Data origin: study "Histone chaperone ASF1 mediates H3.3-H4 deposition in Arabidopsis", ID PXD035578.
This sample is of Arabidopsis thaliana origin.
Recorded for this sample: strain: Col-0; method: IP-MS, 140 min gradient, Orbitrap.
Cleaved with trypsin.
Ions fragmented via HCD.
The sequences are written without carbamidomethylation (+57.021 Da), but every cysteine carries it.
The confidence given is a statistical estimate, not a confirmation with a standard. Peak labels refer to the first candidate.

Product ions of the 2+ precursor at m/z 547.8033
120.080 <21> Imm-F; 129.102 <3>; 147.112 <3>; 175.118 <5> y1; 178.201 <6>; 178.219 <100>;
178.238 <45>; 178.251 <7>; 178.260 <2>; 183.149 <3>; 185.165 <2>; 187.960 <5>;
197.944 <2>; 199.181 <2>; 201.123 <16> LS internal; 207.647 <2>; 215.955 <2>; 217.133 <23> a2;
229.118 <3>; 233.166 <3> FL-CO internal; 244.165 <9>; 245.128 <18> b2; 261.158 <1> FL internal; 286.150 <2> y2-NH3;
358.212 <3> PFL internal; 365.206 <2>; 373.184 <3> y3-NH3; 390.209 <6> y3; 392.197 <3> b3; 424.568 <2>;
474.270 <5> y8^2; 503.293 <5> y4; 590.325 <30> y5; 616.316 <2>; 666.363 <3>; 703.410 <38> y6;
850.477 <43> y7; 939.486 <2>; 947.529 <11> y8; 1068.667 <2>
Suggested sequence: FPFLSLSQR (99%)
Modified residues: none
Chemical formula: C52H79N13O13
Monoisotopic mass: 1093.5920 Da
Share of listed intensity explained: 53%
Bonds covered: 7 of 8
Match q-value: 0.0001
Observed mass: 1093.592 Da